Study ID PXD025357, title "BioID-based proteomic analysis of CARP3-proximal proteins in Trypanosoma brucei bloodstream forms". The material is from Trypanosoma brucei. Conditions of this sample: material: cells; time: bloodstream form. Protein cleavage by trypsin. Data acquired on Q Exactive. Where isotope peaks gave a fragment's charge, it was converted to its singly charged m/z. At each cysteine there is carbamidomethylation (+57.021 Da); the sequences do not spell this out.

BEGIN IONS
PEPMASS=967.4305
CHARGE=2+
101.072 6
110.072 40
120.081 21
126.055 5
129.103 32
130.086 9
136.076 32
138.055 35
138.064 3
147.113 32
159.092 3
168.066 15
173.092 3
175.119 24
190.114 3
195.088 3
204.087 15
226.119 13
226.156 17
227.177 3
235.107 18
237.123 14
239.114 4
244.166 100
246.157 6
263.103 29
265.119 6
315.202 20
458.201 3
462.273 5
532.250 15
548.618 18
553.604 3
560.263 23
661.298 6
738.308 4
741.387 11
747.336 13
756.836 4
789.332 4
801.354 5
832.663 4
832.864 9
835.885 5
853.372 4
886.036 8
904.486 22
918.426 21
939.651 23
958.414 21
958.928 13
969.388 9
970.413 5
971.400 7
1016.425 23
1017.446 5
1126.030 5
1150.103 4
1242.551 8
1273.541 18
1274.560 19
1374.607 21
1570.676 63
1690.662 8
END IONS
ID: TYTGHTSAVYCCAFAPK - 99%
Mods: only the fixed ones
Chemical formula: C85H124N22O26S2
Calculated monoisotopic mass: 1932.8499 Da
Share of listed intensity explained: 50%
Backbone bonds with an ion: 9 of 16
Protein: Uncharacterized protein (Tb07.26A24.470, Q57X86)
Residues: 409-425
Species: Trypanosoma brucei
Precursor neutral mass: 1932.846 Da
Marked peaks:
* 147.113 = y(1)
* 244.166 = y(2)
* 315.202 = y(3)
* 462.273 = y(4)
* 853.372 = y(7)
* 1016.425 = y(8)
* 1374.607 = y(12)
* 265.119 = b(2)
* 661.298 = b(6)
* 918.426 = b(9)
* 129.103 = y(1)-H2O
* 130.086 = y(1)-NH3
* 226.156 = y(2)-H2O
* 747.336 = y(13)-H2O^2
* 801.354 = b(8)-H2O
* 532.250 = b(10)-H2O^2
* 237.123 = a(2)
* 958.414 = parent-H2O^2
* 958.928 = parent-NH3^2
* 195.088 = internal GH
* 239.114 = internal HT
* 110.072 = Imm-H
* 120.081 = Imm-F
* 136.076 = Imm-Y